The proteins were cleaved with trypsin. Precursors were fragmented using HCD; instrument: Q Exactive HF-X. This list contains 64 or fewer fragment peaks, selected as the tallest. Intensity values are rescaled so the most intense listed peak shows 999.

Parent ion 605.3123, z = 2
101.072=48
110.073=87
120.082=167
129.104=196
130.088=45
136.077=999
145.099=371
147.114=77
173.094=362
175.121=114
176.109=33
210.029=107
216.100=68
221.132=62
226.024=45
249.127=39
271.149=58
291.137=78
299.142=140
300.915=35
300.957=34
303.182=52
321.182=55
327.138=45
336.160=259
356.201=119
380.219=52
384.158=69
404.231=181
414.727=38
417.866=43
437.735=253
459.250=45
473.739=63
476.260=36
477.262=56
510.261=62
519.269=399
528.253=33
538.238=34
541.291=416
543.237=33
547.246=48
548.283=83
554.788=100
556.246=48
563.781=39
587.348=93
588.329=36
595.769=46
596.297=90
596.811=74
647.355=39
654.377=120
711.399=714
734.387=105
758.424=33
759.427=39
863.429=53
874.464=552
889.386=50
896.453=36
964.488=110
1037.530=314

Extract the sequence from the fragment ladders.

The 2+ precursor at m/z 605.3123 corresponds to a neutral mass of 1208.610 Da.

y series from the C-terminal end, starting value H2O + H+ (19.018):
y1 175.121: +156.103 = R
y2 303.182: +128.061 = Q
y3 404.231: +101.049 = T
y4 541.291: +137.060 = H
y5 654.377: +113.086 = L/I
y6 711.399: +57.022 = G
y7 874.464: +163.065 = Y
y8 1037.530: +163.066 = Y
The gap from the last y ion to the whole peptide (MH+) is 172.09, which corresponds to possibly A + T (order not shown)

From a start of one proton (1.007), the b ions read from the N-terminal end:
b2 173.094: +172.087 = possibly A + T (order not shown)
b3 336.160: +163.066 = Y
b5 556.246: +220.086 = possibly G + Y (order not shown)

What the steps support is <172.087>YYGLHTQR; they leave the rest open. L stands for leucine or isoleucine, which have the same mass.

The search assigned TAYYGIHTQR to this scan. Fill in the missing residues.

Gap 172.087 -> TA (172.085)
The peptide's calculated mass is 1208.594 Da.

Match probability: 99%
Explained peaks:
ion	m/z
imm Y	136.08
y6	711.40
y7	874.46
y4	541.29
y8++	519.27
a2	145.10
b2	173.09
y8	1037.53
b3	336.16
y7++	437.74
y3	404.23
internal-YY-CO	299.14
y5	654.38
y6++	356.20
y1	175.12
y9++	554.79
imm H	110.07
internal-YYG	384.16
y8-H2O++	510.26
y2	303.18
imm Q	101.07
b5	556.25
internal-YY	327.14
b5-H2O	538.24
a5	528.25